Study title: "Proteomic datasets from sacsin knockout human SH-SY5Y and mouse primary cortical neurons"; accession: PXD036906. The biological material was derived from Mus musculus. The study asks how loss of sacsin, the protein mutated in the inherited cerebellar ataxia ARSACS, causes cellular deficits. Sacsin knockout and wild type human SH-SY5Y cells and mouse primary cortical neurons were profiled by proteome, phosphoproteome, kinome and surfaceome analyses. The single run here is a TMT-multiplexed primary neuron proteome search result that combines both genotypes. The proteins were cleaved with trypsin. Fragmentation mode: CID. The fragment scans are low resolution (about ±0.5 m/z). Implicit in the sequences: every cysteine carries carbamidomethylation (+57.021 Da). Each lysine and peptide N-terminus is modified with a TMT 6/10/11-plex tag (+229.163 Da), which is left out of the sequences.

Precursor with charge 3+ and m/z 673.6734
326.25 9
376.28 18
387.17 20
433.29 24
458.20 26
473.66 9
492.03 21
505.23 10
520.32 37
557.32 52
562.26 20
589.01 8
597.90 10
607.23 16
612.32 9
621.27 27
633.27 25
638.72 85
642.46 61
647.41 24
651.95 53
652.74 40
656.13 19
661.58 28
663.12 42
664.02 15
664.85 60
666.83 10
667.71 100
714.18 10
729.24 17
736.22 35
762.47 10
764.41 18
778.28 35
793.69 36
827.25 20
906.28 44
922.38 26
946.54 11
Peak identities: [(376.28, "y1 +K"), (433.29, "y2 +G"), (562.26, "y3 +E"), (663.12, "y4 +T"), (778.28, "y5 +D"), (458.20, "y6^2 +H"), (557.32, "y8^2 +PT"), (642.46, "y10^2 +GL"), (764.41, "y12^2 +EN(deam)"), (492.03, "b2 +FD"), (736.22, "b4 +EN(deam)"), (906.28, "b6 +GL"), (729.24, "b11^2"), (793.69, "b12^2 +E"), (612.32, "b9-H2O^2"), (621.27, "b3 or b9^2"), (667.71, "precursor-H2O^3"), (664.02, "y4 isotope")]
ID: FDEN(deam)GLPTHDTEGK (confidence 0.98)
Chemical formula: C82[13C]8H137N19[15N]2O31
Theoretical neutral mass: 2017.9998 Da
Backbone bonds with an ion: 9 of 13
Protein: Cysteine--tRNA ligase, cytoplasmic (Cars1, Q9ER72)
Location: 784-797
Species: Mus musculus
Order taken from the database: F1-D2, E3-N4, G5-L6, P7-T8